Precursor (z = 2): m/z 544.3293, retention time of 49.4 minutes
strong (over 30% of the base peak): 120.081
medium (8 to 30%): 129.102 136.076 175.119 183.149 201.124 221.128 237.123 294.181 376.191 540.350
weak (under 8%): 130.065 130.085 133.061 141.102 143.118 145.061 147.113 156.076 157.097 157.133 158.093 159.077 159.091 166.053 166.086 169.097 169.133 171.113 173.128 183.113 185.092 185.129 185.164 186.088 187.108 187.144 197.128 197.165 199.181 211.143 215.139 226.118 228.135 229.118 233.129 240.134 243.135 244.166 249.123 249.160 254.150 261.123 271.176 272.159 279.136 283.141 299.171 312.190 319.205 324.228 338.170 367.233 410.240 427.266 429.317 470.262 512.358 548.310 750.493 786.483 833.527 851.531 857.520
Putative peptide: KQGLLPLTFA
Posterior probability: 98%
Formula: C52H86N12O13; Precursor mass error: +0.3 ppm; Explained intensity: 43%; Protein: Aconitate hydratase, mitochondrial (Aco2, Q99KI0); Position in protein: 701-710; Stretches of unproven order: K1-L4, F9-A10
Annotated peaks: y2 at 237.12, y3 at 338.17, y5 at 548.31, b4 at 427.27, b5 at 540.35, b6++ at 319.21, b7 at 750.49, b8 at 851.53, b2-NH3 at 240.13, b4-NH3 at 410.24, b7-NH3++ at 367.23, b8-H2O at 833.53, a5 at 512.36, int(PLT-H2O) at 294.18, int(QGL) at 299.17, int(PLT) at 312.19, int(LLP) at 324.23, immonium F at 120.08

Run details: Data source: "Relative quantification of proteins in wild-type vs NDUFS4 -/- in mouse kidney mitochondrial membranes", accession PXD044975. Species of origin: Mus musculus. Sample conditions: material: kidney mitochondrial membranes; genotype: wild type; health: healthy; time: age 4-5 weeks. Peptides were generated by digestion with trypsin. The peptide ions were fragmented by HCD; the mass spectrometer was Q Exactive HF.